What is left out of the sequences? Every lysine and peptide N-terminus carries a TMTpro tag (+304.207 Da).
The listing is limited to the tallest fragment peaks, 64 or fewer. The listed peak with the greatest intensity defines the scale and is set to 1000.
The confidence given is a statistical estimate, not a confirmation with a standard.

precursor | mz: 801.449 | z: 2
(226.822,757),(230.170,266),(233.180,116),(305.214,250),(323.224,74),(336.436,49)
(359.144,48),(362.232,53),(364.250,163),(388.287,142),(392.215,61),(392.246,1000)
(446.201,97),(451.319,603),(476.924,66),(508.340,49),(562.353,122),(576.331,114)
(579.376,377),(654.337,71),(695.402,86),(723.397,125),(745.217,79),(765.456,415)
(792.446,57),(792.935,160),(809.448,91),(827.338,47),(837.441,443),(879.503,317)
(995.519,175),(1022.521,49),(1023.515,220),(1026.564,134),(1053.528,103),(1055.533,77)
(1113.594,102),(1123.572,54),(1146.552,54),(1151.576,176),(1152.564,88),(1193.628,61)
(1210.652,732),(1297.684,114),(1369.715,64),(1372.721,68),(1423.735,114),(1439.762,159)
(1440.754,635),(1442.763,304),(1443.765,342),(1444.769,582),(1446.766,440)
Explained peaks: 451.319 [y(1)], 579.376 [y(2)], 765.456 [y(3)], 879.503 [y(4)], 1026.564 [y(5)], 1113.594 [y(6)], 1210.652 [y(7)], 392.246 [b(1)], 576.331 [b(3)], 723.397 [b(4)], 837.441 [b(5)], 1023.515 [b(6)], 1151.576 [b(7)], 562.353 [y(2)-17], 1193.628 [y(7)-17], 364.250 [a(1)], 695.402 [a(4)], 809.448 [a(5)], 995.519 [a(6)], 792.446 [prec-18(2+)], 792.935 [prec-17(2+)], 446.201 [int PSFN], 305.214 [intact tag]
Suggested sequence: SPSFNWQK (prob. 0.99)
Elemental formula: C62[13C]14H114N14[15N]4O19
Matched intensity: 54%
Bonds covered: 7 of 7
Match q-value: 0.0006
Observed mass: 1600.883 Da
Residues the ladder does not order: none

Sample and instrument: The digesting enzyme was trypsin. For these measurements the instrument was Orbitrap Fusion Lumos.